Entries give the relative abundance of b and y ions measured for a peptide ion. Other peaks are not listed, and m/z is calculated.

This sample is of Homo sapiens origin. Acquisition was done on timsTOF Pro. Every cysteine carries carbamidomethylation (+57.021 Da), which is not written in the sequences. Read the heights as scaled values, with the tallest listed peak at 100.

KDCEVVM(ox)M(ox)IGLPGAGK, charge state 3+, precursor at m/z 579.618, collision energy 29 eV
- 275.171 24 y3
- 332.193 26 y4
- 366.173 55 b6(2+)
- 404.160 40 b3
- 429.246 54 y5
- 430.239 31 y9(2+)
- 439.691 26 b7(2+)
- 503.757 47 y10(2+)
- 513.209 42 b8(2+)
- 533.202 45 b4
- 542.330 28 y6
- 598.261 13 b10(2+)
- 599.351 75 y7
- 632.271 58 b5
- 703.330 22 b12(2+)
- 712.435 54 y8
- 731.339 100 b6
- 859.471 12 y9
- 878.375 43 b7
- 1006.506 29 y10
- 1025.410 14 b8
- 1195.516 21 b10

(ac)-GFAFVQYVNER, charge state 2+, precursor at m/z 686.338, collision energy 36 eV
- 247.108 54 b2
- 304.162 48 y2
- 318.145 60 b3
- 418.204 40 y3
- 465.213 47 b4
- 517.273 26 y4
- 564.282 32 b5
- 680.336 100 y5
- 808.395 71 y6
- 907.463 61 y7
- 1054.532 25 y8
- 1125.569 47 y9

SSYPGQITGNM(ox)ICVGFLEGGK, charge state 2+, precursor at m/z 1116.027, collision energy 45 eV
- 204.134 71 y2
- 261.156 100 y3
- 390.198 63 y4
- 435.187 68 b4
- 492.209 9 b5
- 503.282 96 y5
- 620.267 52 b6
- 650.351 66 y6
- 707.372 71 y7
- 733.352 61 b7
- 806.441 23 y8
- 834.399 91 b8
- 891.421 30 b9
- 966.471 79 y9
- 1005.464 19 b10
- 1079.555 60 y10
- 1152.499 10 b11
- 1226.591 11 y11
- 1265.583 31 b12
- 1340.634 11 y12
- 1397.655 11 y13
- 1498.703 21 y14
- 1524.682 25 b14
- 1611.787 10 y15

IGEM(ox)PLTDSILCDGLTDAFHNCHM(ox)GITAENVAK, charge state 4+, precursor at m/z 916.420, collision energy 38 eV
- 218.150 21 y2
- 300.155 30 b3
- 317.218 17 y3
- 431.261 21 y4
- 447.191 100 b4
- 525.268 40 y10(2+)
- 544.244 33 b5
- 560.304 15 y5
- 593.798 19 y11(2+)
- 631.341 16 y6
- 657.328 45 b6
- 673.813 14 y12(2+)
- 730.835 15 y13(2+)
- 732.389 46 y7
- 758.375 22 b7
- 799.364 17 y14(2+)
- 845.473 12 y8
- 872.898 21 y15(2+)
- 873.402 38 b8
- 902.494 18 y9
- 908.417 20 y16(2+)
- 960.434 45 b9
- 965.930 49 y17(2+)
- 1016.454 23 y18(2+)
- 1049.530 15 y10
- 1072.996 17 y19(2+)
- 1073.518 36 b10
- 1101.507 29 y20(2+)
- 1102.006 66 b20(2+)
- 1159.020 15 y21(2+)
- 1159.027 25 b21(2+)
- 1186.589 26 y11
- 1186.602 24 b11
- 1239.036 57 y22(2+)
- 1239.043 41 b22(2+)
- 1295.578 20 y23(2+)
- 1346.619 8 y12
- 1352.120 20 y24(2+)
- 1460.662 14 y13
- 1461.660 4 b13
- 1503.673 13 y27(2+)
- 1518.682 11 b14

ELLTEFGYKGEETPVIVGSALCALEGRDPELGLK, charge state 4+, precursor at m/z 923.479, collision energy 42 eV
- 243.134 52 b2
- 317.218 32 y3
- 356.218 33 b3
- 430.302 18 y4
- 457.266 52 b4
- 541.282 21 b9(2+)
- 586.308 18 b5
- 634.314 21 b11(2+)
- 656.398 49 y6
- 698.835 61 b12(2+)
- 729.375 34 y13(2+)
- 733.377 30 b6
- 749.359 23 b13(2+)
- 785.917 22 y14(2+)
- 790.398 5 b7
- 797.885 30 b14(2+)
- 821.435 33 y15(2+)
- 847.420 18 b15(2+)
- 864.951 54 y16(2+)
- 893.462 100 y17(2+)
- 903.962 34 b16(2+)
- 942.996 23 y18(2+)
- 953.461 6 b8
- 953.496 34 b17(2+)
- 984.547 16 y9
- 999.538 50 y19(2+)
- 1049.072 24 y20(2+)
- 1081.556 10 b9
- 1097.599 26 y21(2+)
- 1113.590 21 y10
- 1148.122 17 y22(2+)
- 1212.644 25 y23(2+)
- 1226.674 12 y11
- 1297.711 18 y12
- 1396.663 10 b12
- 1460.742 10 b27(2+)
- 1497.711 11 b13